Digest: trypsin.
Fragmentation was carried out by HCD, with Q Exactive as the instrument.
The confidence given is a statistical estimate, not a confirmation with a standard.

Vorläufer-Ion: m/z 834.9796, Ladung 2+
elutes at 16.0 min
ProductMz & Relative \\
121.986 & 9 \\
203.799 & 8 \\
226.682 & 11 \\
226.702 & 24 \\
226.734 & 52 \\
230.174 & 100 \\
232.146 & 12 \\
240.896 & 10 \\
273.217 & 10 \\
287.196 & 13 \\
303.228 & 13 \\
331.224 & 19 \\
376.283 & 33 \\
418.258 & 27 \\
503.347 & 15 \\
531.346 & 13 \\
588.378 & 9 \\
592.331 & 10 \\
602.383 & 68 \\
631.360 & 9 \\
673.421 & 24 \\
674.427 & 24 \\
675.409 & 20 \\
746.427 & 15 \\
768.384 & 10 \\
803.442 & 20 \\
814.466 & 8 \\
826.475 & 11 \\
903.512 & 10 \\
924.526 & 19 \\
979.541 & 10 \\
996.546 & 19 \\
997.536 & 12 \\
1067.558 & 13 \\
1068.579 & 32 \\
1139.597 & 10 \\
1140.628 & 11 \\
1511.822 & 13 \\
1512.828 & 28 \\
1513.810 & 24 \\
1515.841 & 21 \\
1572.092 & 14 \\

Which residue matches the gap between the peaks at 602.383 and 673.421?
With a residue mass of 71.037, alanine (A) matches the gap of 71.038.

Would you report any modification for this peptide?
Modified: yes (a TMT 6/10/11-plex tag on the N-terminus and a TMT 6/10/11-plex tag on K12).

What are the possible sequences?
(+229.16)-TSLGSASYAPEK(+229.16)
ID confidence: high

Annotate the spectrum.
376.283 [y1], 602.383 [y3], 673.421 [y4], 331.224 [b1], 418.258 [b2], 531.346 [b3], 675.409 [b5], 746.427 [b6], 996.546 [b8], 303.228 [a1], 503.347 [a3], 826.475 [precursor-17^2], 230.174 [cleaved tag], 997.536 [b8 M+1]

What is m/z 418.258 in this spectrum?
The ion b2 accounts for m/z 418.258: the first 2 residues (TS), charge 1+.

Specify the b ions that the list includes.
b1, b2, b3, b5, b6 and b8.

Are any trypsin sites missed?
No.